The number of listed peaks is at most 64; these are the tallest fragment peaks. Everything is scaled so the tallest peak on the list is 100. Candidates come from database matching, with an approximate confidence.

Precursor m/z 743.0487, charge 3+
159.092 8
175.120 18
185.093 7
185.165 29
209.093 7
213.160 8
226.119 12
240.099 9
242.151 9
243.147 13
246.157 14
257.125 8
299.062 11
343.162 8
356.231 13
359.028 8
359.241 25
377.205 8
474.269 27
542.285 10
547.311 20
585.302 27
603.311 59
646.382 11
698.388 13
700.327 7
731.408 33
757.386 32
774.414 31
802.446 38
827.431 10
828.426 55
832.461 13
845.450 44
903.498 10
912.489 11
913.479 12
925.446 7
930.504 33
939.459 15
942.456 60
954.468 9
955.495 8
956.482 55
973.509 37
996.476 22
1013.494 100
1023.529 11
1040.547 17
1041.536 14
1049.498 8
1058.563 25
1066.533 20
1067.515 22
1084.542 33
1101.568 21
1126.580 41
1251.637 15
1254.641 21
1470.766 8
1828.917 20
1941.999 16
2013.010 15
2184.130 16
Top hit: NKLNDLEDALQQAK[Carbamyl]EDLAR
How sure: good
Mods: carbamylation on K14; Monoisotopic mass: 2226.1240 Da; Intensity explained: 61%; Backbone bonds with an ion: 16 of 18; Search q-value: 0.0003; Protein's organism: Homo sapiens; Precursor neutral mass: 2226.124 Da
Annotation:
y1 175.12
b2-NH3 226.12
internal LQ 242.15
b2 243.15
y2 246.16
internal QQ 257.13
internal LND 343.16
b3 356.23
y3 359.24
y4 474.27
y9-H2O++ 542.29
b5 585.30
y5 603.31
b6 698.39
y6-NH3 757.39
y6 774.41
b7 827.43
y7-NH3 828.43
y7 845.45
b8 942.46
y8-H2O 955.50
y8-NH3 956.48
y8 973.51
b9-NH3 996.48
b9 1013.49
y9-NH3 1084.54
y9 1101.57
b10 1126.58
b11 1254.64

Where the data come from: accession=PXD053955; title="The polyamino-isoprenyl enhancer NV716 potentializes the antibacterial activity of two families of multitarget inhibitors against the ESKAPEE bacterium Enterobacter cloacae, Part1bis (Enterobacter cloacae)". Source organism: Enterobacter cloacae. Sample conditions: strain: ATCC 23355; material: cell lysate; extract: streptavidin enrichment of click-labelled proteins. The protein sample was treated with trypsin for digestion. Acquisition instrument: Q Exactive Plus. The peak lists were processed by MaxQuant, which moves fragments of known charge to their 1+ m/z.